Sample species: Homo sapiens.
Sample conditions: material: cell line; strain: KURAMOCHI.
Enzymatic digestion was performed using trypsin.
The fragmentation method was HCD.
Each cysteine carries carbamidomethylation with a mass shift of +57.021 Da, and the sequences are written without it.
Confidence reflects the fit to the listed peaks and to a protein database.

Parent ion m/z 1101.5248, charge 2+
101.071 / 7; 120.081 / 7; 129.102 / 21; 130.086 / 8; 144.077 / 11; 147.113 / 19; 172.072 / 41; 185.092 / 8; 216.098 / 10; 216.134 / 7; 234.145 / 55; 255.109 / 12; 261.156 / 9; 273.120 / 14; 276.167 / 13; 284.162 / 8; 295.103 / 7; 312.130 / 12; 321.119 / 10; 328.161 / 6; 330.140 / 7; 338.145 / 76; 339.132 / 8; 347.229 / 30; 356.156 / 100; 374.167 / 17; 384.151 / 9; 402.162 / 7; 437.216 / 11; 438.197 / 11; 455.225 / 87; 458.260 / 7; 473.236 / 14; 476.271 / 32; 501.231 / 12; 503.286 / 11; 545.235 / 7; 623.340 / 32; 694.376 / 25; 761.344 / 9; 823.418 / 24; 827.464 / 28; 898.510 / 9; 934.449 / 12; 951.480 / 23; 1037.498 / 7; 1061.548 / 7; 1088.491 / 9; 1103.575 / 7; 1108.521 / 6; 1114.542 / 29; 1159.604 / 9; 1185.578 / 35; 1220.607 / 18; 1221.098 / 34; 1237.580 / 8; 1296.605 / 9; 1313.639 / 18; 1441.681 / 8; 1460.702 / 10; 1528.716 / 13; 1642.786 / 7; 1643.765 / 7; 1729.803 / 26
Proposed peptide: [Carbamyl]-QTTVSNSQQAYQEAFEISK - 99%
Modifications: carbamylation on the N-terminus
Share of listed intensity explained: 68%
Neutral mass: 2201.035 Da
Peak assignments:
| m/z | ion |
|---|---|
| 147.11 | y1+ |
| 234.15 | y2+ |
| 347.23 | y3+ |
| 476.27 | y4+ |
| 623.34 | y5+ |
| 694.38 | y6+ |
| 823.42 | y7+ |
| 951.48 | y8+ |
| 1114.54 | y9+ |
| 1185.58 | y10+ |
| 1313.64 | y11+ |
| 1528.72 | y13+ |
| 1729.80 | y15+ |
| 172.07 | b1+ |
| 273.12 | b2+ |
| 374.17 | b3+ |
| 473.24 | b4+ |
| 761.34 | b7+ |
| 1088.49 | b10+ |
| 129.10 | y1-H2O+ |
| 130.09 | y1-NH3+ |
| 216.13 | y2-H2O+ |
| 458.26 | y4-H2O+ |
| 934.45 | y8-NH3+ |
| 1296.61 | y11-NH3+ |
| 255.11 | b2-H2O+ |
| 356.16 | b3-H2O+ |
| 455.23 | b4-H2O+ |
| 144.08 | a1+ |
| 216.10 | int SQ |
| 312.13 | int NSQ-H2O |
| 328.16 | int QQA |
| 330.14 | int NSQ |
| 101.07 | immonium Q |
| 120.08 | immonium F |